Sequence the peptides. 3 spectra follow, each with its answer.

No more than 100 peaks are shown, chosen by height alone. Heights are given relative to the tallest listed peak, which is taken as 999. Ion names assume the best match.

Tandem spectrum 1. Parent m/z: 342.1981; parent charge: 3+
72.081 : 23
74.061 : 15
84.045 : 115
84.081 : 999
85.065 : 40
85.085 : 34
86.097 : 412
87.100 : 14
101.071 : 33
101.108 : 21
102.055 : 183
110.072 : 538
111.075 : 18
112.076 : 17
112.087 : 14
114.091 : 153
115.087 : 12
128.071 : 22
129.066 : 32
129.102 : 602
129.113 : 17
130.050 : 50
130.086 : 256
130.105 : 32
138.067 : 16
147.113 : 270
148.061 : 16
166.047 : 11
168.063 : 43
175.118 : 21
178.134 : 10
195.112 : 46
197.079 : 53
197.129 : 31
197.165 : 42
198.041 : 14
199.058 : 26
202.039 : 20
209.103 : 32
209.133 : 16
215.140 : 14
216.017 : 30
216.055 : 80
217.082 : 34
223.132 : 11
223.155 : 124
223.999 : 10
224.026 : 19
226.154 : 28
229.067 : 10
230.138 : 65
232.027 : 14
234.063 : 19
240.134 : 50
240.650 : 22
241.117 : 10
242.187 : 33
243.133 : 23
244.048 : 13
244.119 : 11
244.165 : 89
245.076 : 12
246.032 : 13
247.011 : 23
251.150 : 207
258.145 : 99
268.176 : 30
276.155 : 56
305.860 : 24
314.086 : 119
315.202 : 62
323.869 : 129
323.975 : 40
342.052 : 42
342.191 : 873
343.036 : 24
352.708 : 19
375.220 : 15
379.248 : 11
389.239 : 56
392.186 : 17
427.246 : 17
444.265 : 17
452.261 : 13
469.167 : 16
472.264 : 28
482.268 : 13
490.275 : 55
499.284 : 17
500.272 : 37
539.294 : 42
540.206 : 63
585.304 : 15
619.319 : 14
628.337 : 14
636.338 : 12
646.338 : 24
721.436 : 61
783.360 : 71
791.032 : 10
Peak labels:
147.11	y1 +K
74.06	y1²⁺
276.16	y2 +E
389.24	y3 +L
646.34	y5 +EQ
444.27	y7²⁺ +LK
251.15	b2 +HL
379.25	b3 +K
636.34	b5 +EQ
375.22	b6²⁺ +L
129.10	y1-H2O
130.09	y1-NH3
258.15	y2-H2O
499.28	y4-H2O
500.27	y4-NH3
628.34	y5-H2O
490.28	b4-H2O
619.32	b5-NH3
223.16	a2
84.05	immonium E-H2O
84.08	immonium K-NH3
86.10	immonium L/I
101.07	immonium Q
101.11	immonium K
102.06	immonium E
110.07	immonium H
85.09	immonium K-NH3 iso1
87.10	immonium L/I iso1
111.08	immonium H iso1
Assignment: HLKEQLEK
Reliability: 99%
Other contenders: none in contention
Mods: none | Precursor mass error: +1.1 ppm | Matched intensity: 57% | Taxon: Saccharomyces cerevisiae

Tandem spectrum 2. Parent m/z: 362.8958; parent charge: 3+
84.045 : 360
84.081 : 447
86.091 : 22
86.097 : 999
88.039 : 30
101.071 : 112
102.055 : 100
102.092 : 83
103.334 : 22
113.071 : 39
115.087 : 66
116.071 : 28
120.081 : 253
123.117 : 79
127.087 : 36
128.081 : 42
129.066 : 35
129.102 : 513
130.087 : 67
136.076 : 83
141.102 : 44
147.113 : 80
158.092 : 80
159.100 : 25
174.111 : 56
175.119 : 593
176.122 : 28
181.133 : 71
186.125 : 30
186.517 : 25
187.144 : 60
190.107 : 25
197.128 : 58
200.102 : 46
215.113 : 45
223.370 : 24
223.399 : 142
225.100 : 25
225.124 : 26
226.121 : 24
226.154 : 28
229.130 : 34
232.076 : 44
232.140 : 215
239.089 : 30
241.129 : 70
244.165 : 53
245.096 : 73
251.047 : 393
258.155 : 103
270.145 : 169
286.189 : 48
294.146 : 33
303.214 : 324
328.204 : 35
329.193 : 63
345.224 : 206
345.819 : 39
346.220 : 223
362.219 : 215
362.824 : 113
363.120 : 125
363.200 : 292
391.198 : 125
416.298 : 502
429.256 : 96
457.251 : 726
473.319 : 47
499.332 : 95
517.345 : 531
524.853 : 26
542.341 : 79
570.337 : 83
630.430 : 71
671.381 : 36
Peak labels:
175.12	y1 +R
303.21	y2 +K
416.30	y3 +L
517.35	y4 +T
630.43	y5 +L
258.16	b2 +TR
329.19	b3 +A
457.25	b4 +Q
229.13	b4²⁺
570.34	b5 +L
671.38	b6 +T
158.09	y1-NH3
286.19	y2-NH3
499.33	y4-H2O
241.13	b2-NH3
429.26	a4
542.34	a5
200.10	int AQ
84.05	immonium Q-NH3
84.08	immonium K-NH3
86.10	immonium L/I
101.07	immonium Q
176.12	y1 iso1
Assignment: TRAQLTLKR
Reliability: 99%
Other contenders: none in contention
Mods: none | Precursor mass error: -1.2 ppm | Matched intensity: 54% | Taxon: Saccharomyces cerevisiae

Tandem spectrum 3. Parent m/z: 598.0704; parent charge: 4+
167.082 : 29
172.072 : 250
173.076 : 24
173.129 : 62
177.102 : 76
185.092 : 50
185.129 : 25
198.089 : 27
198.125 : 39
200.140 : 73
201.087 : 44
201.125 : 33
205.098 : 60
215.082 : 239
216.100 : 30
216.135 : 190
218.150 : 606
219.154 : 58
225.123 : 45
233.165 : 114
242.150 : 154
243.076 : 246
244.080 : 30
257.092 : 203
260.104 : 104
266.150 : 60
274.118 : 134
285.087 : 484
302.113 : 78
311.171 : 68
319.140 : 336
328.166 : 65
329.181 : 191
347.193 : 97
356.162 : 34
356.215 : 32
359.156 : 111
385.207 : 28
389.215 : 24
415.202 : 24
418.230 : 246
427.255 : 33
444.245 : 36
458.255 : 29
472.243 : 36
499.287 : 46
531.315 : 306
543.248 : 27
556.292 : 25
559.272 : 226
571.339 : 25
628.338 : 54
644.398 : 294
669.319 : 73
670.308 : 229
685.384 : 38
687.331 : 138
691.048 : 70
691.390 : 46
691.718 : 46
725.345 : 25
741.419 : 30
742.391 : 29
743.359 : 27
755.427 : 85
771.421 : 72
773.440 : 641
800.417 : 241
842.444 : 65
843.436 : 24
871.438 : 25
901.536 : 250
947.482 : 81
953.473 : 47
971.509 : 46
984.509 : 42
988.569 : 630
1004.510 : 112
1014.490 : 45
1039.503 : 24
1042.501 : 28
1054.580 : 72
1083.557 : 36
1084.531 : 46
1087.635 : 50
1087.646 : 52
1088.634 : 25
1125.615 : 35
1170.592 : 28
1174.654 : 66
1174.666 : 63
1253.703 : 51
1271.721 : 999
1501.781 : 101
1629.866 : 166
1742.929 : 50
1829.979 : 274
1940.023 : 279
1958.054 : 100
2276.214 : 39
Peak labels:
218.15	y2 +AK
347.19	y3 +E
418.23	y4 +A
531.32	y5 +L
644.40	y6 +I
773.44	y7 +E
901.54	y8 +K
988.57	y9 +S
1087.64	y10 +V
1174.67	y11 +S
1271.72	y12 +P
1501.78	y14 +DD
1629.87	y15 +K
1829.98	y17 +SL
1958.05	y18 +Q
691.05	y19³⁺ +I
172.07	b2 +NG
319.14	b3 +F
200.14	y2-H2O
201.13	y2-NH3
329.18	y3-H2O
755.43	y7-H2O
1253.70	y12-H2O
1940.02	y18-H2O
302.11	b3-NH3
415.20	b4-NH3
742.39	b7-H2O
167.08	int PS-H2O
177.10	int GF-CO
185.09	int PS
185.13	int LA
198.09	int QS-H2O
198.13	int SK-H2O
201.09	int AE
205.10	int GF
216.10	int QS
216.14	int SK
242.15	int IQ
356.22	int EIL
359.16	int KDD
385.21	int LAEA
389.22	int FIQ
427.26	int EILA
444.25	int SLKD
472.24	int LKDD
499.29	int PSVSK
173.08	b2 iso1
219.15	y2 iso1
1088.63	y10 iso1
Assignment: NGFIQSLKDDPSVSKEILAEAK
Reliability: 99%
Other contenders: none in contention
Mods: none | Precursor mass error: -0.5 ppm | Matched intensity: 64% | Taxon: Staphylococcus aureus

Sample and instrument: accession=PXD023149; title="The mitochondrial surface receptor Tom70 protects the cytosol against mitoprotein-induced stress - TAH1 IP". The sample analysed here came from Saccharomyces cerevisiae. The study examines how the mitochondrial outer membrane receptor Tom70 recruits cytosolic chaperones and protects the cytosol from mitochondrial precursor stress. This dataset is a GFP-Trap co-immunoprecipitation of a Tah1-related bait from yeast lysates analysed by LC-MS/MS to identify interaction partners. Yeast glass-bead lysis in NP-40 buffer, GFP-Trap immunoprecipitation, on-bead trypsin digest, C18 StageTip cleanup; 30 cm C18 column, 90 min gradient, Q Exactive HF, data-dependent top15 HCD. The digesting enzyme was trypsin. These spectra were measured on Q Exactive HF. Fragment m/z values are singly charged equivalents where a charge could be assigned, and as recorded otherwise.